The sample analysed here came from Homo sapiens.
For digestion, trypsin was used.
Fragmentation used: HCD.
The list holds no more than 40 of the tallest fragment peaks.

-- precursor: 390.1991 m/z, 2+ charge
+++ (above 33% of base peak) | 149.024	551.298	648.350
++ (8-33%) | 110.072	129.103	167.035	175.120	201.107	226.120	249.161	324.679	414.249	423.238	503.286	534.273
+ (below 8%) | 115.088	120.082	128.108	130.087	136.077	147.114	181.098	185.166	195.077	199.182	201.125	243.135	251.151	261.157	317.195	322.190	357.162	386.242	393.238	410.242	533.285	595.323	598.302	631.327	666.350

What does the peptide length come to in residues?
It contains 6 residues.

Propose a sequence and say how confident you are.
MPQTFR
Certainty: very strong
Not ruled out: none found

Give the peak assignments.
648.350: y5; 551.298: y4; 423.238: y3; 324.679: y5++; 175.120: y1; 534.273: y4-NH3; 226.120: internal-PQ; 201.107: a2; 533.285: y4-H2O; 322.190: y2; 120.082: immonium F; 631.327: y5-NH3; 357.162: b3

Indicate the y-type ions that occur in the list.
y1, y2, y3, y4 and y5.

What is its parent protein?
Dual specificity tyrosine-phosphorylation-regulated kinase 1A (DYRK1A, Q13627), residues 81 to 86.